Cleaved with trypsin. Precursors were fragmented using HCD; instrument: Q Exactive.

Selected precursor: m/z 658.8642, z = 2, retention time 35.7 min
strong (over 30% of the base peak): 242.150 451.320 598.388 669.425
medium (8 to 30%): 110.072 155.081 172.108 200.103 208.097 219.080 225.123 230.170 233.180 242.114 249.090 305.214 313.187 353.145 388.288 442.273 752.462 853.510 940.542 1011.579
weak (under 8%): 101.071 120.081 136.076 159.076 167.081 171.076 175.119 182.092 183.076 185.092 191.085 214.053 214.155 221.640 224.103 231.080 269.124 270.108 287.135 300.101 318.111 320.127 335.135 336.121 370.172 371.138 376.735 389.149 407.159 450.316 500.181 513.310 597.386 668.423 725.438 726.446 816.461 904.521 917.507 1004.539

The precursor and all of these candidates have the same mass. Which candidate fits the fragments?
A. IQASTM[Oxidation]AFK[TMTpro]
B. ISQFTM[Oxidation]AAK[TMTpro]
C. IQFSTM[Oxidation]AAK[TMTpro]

A, namely IQASTM[Oxidation]AFK[TMTpro].

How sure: 0.99
Peak identities: 451.320 = y1, 598.388 = y2, 669.425 = y3, 816.461 = y4, 917.507 = y5, 1004.539 = y6, 242.150 = b2, 313.187 = b3, 752.462 = y4-CH4SO, 853.510 = y5-CH4SO, 940.542 = y6-CH4SO, 1011.579 = y7-CH4SO, 225.123 = b2-NH3, 214.155 = a2, 159.076 = internal AS, 172.108 = internal QA-CO, 191.085 = internal M[Oxidation]A-CO, 200.103 = internal QA, 219.080 = internal M[Oxidation]A, 231.080 = internal TM[Oxidation]-H2O, 249.090 = internal TM[Oxidation], 269.124 = internal QAS-H2O, 287.135 = internal QAS, 318.111 = internal STM[Oxidation]-H2O, 320.127 = internal TM[Oxidation]A, 336.121 = internal STM[Oxidation], 407.159 = internal ASTM[Oxidation], 101.071 = imm(Q), 120.081 = imm(F), 305.214 = tag ion